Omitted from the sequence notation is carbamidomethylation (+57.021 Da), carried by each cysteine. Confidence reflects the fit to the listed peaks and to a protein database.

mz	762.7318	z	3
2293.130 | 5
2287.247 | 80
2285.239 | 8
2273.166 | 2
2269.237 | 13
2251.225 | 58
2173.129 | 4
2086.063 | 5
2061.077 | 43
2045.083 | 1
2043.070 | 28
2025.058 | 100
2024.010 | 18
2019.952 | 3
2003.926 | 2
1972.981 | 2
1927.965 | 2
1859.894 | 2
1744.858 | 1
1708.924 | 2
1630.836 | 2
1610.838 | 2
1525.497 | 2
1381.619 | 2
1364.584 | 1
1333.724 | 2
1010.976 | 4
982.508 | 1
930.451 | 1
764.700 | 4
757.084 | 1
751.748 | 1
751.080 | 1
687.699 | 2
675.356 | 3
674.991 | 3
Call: SILLDM(ox)ATRPAGQNLQGIEDK
Certainty: very likely
PTMs: oxidation on M6
Chemical formula: C96H164N28O34S
Calculated monoisotopic mass: 2285.1685 Da
Mass error: +2.2 ppm
Intensity explained: 27%
Cleavages seen: 5 of 20
Source protein: PH-interacting protein (Phip, Q8VDD9)
Protein positions: 401-421
Species: Mus musculus
Ions assigned:
1744.858 y16
1859.894 y17
930.451 y17^2+
1972.981 y18
2086.063 y19
2025.058 b19

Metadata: Species of origin: Mus musculus. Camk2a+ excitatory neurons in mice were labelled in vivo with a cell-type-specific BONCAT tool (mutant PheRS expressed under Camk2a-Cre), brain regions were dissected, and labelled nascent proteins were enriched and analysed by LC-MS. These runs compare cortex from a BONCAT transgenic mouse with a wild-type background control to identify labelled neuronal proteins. Conditions of this sample: extract: BONCAT-labelled protein enrichment (DBCO beads). Proteolysis was carried out with trypsin. Acquired on timsTOF Pro.